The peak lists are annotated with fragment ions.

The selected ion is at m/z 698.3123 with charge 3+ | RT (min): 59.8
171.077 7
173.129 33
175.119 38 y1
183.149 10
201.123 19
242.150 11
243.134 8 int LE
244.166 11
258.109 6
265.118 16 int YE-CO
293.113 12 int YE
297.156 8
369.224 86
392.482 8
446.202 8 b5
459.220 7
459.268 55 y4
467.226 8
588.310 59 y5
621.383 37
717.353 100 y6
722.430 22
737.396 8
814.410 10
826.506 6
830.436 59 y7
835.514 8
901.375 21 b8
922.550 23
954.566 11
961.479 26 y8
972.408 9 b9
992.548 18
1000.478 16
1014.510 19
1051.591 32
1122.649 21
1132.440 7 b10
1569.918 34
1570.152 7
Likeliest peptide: GPGAYYYEAC[Carbamidomethyl]MLEEGQVR (99%)
Modifications: carbamidomethylation on C10
Molecular formula: C91H133N23O30S2
Calculated mass: 2091.9030 Da
Precursor error: +5.8 ppm
Observed mass: 2091.915 Da
Residues whose order the peaks leave open: G1-Y5, Y6-E8, G15-V17
Further peaks fit a co-eluting peptide: TVLQLDGDTVESITPVHLR, 3+, precursor 698.38. Ions: b2 = 201.123, y5 = 621.383, y6 = 722.430, y7 = 835.514, y8 = 922.550, y9 = 1051.591

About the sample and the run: Source species: Schistosoma mansoni. The sample: material: esophageal fragment; time: adult, 45 days after mouse infection. Digested with trypsin.